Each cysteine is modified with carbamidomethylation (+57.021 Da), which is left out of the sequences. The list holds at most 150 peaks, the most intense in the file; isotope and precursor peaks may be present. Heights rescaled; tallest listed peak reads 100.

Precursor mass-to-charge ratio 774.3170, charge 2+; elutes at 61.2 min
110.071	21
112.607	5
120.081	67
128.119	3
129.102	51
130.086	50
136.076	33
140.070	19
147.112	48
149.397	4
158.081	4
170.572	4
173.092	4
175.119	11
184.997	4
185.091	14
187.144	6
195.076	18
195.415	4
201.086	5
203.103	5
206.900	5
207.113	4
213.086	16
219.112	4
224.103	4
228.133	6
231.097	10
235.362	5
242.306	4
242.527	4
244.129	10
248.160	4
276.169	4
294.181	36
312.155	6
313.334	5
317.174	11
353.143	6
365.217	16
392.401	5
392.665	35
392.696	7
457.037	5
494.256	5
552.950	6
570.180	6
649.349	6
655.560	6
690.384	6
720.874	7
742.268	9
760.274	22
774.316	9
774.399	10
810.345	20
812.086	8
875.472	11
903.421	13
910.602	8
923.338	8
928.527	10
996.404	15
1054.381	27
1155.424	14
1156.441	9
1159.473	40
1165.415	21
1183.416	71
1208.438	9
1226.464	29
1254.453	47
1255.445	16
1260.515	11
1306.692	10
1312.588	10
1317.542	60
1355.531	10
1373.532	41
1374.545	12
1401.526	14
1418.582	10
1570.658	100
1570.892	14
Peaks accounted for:
y1	147.112
y2	294.181
y3	365.217
y4	494.256
y8	996.404
y9	1159.473
y10	1260.515
y11	1317.542
y12	1418.582
b2	231.097
b7	760.274
b8	923.338
b9	1054.381
b10	1183.416
b11	1254.453
b12	1401.526
y1-H2O	129.102
y1-NH3	130.086
y2-H2O	276.169
b2-H2O	213.086
b7-H2O	742.268
b10-H2O	1165.415
a2	203.103
a10	1155.424
a11	1226.464
a12	1373.532
precursor++	774.316
internal EA-CO	173.092
internal EA	201.086
internal AF	219.112
imm F	120.081
imm Y	136.076
a12 M+1	1374.545
Match: ETGTYADYMEAFK with a sodium ion in place of a proton (+21.982 Da); the site is not settled
Estimated confidence: highly likely

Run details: Taxonomy: Schistosoma mansoni. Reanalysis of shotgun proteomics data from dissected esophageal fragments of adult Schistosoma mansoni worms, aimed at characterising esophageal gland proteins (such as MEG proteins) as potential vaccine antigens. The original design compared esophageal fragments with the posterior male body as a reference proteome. Sample conditions: material: esophageal fragment of adult worm; time: adult, 45 days after mouse infection. Digestion protease: trypsin. Mass spectrometer used: Q Exactive HF.